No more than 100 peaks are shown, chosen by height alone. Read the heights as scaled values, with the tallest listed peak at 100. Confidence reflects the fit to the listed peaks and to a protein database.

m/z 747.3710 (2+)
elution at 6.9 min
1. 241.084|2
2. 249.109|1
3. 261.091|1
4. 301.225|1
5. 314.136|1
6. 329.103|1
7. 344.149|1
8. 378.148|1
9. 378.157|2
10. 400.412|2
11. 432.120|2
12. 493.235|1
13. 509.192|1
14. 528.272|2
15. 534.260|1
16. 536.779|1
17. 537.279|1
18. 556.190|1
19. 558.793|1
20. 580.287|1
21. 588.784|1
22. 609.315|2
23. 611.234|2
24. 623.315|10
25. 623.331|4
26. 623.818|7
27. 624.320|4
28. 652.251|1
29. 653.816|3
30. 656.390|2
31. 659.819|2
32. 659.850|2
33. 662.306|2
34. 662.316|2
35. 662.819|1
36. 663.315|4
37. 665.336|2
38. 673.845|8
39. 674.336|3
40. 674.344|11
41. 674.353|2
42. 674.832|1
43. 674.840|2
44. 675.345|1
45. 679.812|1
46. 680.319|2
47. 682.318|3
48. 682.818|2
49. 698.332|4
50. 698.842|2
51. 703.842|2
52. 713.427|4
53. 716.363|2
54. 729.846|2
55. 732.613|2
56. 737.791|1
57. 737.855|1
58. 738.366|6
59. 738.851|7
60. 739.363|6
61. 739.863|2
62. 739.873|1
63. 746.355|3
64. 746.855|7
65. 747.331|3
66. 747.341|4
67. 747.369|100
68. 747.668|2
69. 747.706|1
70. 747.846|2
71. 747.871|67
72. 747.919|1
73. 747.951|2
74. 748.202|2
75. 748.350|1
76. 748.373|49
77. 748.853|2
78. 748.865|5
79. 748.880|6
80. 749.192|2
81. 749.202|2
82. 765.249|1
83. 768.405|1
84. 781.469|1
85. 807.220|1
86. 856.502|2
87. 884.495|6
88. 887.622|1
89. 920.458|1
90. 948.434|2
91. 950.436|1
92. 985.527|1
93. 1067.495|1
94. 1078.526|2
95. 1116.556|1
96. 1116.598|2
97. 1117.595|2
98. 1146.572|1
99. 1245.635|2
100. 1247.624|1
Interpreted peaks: 249.109 y2 +TE, 378.148 y3 +E, 509.192 y4 +M, 662.316 y11^2+, 884.495 b8, 985.527 b9 +T, 1116.598 b10 +M, 558.793 b10^2+, 1245.635 b11 +E, 623.315 b11^2+, 673.845 b12^2+ +T, 768.405 b7-NH3, 665.336 b12-NH3^2+, 856.502 a8, 738.366 parent-H2O^2+, 738.851 parent-NH3^2+, 747.369 parent^2+, 623.818 b11^2+ 13C, 624.320 b11^2+ 13C2, 662.819 y11^2+ 13C, 674.344 b12^2+ 13C, 674.840 b12^2+ 13C2, 675.345 b12^2+ 13C3, 1117.595 b10 13C
Potential peptides:
1) VAKESRNVTMETE (confidence 99%)
Modified residues: none | Elemental formula: C60H104N18O24S | Calculated monoisotopic mass: 1492.7192 Da | Mass error: +5.5 ppm | Explained intensity: 41% | Bond coverage: 6 of 12 | Neutral mass: 1492.727 Da | Stretches of unproven order: V1-A2, K3-V8

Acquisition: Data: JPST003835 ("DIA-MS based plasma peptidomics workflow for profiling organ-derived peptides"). The sample was obtained from Mus musculus. Sample details: material: liver; extract: endogenous peptide extract. The peptides under study were measured in the absence of a protease digestion step. Acquired on timsTOF HT.